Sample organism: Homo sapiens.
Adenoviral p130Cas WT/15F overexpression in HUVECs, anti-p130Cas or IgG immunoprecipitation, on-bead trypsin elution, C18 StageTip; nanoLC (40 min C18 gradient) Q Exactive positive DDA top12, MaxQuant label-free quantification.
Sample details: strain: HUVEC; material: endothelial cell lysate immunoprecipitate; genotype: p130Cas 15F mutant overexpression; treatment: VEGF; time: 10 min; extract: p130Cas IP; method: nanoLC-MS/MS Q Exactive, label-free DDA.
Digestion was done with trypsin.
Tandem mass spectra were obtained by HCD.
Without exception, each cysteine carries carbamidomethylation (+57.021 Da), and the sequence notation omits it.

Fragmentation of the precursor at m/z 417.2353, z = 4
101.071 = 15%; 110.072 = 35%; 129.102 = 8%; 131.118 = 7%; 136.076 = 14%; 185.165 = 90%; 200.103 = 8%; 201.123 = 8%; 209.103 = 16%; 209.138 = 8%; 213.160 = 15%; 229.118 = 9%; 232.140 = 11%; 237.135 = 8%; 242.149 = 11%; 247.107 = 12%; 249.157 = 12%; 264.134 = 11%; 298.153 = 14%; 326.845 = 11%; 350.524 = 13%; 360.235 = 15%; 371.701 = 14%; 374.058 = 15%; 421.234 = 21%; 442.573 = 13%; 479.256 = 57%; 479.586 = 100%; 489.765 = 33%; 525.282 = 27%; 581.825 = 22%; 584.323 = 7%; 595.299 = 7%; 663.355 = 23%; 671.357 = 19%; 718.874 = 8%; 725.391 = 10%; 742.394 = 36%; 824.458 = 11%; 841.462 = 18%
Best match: VIQYLAHVASSHKGR, probability 0.99
Modifications: none
Molecular formula: C74H120N24O20
Calculated monoisotopic mass: 1664.9111 Da
Precursor error: +0.6 ppm
Explained intensity: 64%
Cleavages seen: 11 of 14
Protein match: Myosin-10 (MYH10, P35580)
Position in protein: 191-205
Protein's organism: Homo sapiens
Measured neutral mass: 1664.912 Da
Order not shown by the fragments: V1-I2, S11-H12, G14-R15
Interpreted peaks:
101.071 = 15% imm Q; 110.072 = 35% imm H; 129.102 = 8% unassigned; 131.118 = 7% unassigned; 136.076 = 14% imm Y; 185.165 = 90% a2; 200.103 = 8% unassigned; 201.123 = 8% unassigned; 209.103 = 16% int. AH; 209.138 = 8% int. HV-CO; 213.160 = 15% b2; 229.118 = 9% unassigned; 232.140 = 11% y2; 237.135 = 8% int. HV; 242.149 = 11% int. IQ; 247.107 = 12% unassigned; 249.157 = 12% unassigned; 264.134 = 11% unassigned; 298.153 = 14% unassigned; 326.845 = 11% y9^3; 350.524 = 13% y10^3; 360.235 = 15% y3; 371.701 = 14% y7^2; 374.058 = 15% unassigned; 421.234 = 21% y8^2; 442.573 = 13% y12^3; 479.256 = 57% unassigned; 479.586 = 100% unassigned; 489.765 = 33% y9^2; 525.282 = 27% y10^2; 581.825 = 22% y11^2; 584.323 = 7% y5; 595.299 = 7% unassigned; 663.355 = 23% y12^2; 671.357 = 19% y6; 718.874 = 8% y13-NH3^2; 725.391 = 10% unassigned; 742.394 = 36% y7; 824.458 = 11% unassigned; 841.462 = 18% y8